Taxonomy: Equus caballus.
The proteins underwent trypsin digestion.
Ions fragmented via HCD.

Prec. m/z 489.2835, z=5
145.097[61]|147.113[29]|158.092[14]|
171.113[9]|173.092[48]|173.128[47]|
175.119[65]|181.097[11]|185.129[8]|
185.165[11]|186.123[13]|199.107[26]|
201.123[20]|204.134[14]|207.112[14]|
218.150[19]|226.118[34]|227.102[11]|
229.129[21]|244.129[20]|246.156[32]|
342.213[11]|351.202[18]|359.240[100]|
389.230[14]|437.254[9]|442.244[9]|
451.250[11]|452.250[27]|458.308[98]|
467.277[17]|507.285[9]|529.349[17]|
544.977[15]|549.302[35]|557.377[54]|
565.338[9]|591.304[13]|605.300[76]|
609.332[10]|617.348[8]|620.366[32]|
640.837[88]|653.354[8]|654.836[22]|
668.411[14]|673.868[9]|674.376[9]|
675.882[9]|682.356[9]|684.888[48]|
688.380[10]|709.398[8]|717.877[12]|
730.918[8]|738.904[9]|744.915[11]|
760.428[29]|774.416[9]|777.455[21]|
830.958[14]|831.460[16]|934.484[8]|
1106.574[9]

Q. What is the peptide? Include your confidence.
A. TAAAGHRLQAEKELLAPQVVLAR (confidence 99%)

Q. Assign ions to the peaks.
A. 145.097: a2, 158.092: y1-NH3, 173.092: b2, 175.119: y1, 185.129: LA internal, 226.118: b3-H2O, 229.129: y2-NH3, 244.129: b3, 246.156: y2, 342.213: y3-NH3, 359.240: y3, 458.308: y4, 557.377: y5, 668.411: y6-NH3, 682.356: b13^2, 738.904: b14^2, 760.428: b8-H2O, 830.958: b16^2, 831.460: b16^2 iso1, 1106.574: b11

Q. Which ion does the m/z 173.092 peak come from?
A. The ion b2 accounts for m/z 173.092: the first 2 residues (TA), charge 1+.

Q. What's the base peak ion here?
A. The signal at m/z 359.240 is annotated y3: the last 3 residues (LAR), charge 1+.

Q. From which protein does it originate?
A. Alpha-mannosidase (MAN2B1, A0A3Q2L4I6), residues 849 to 871.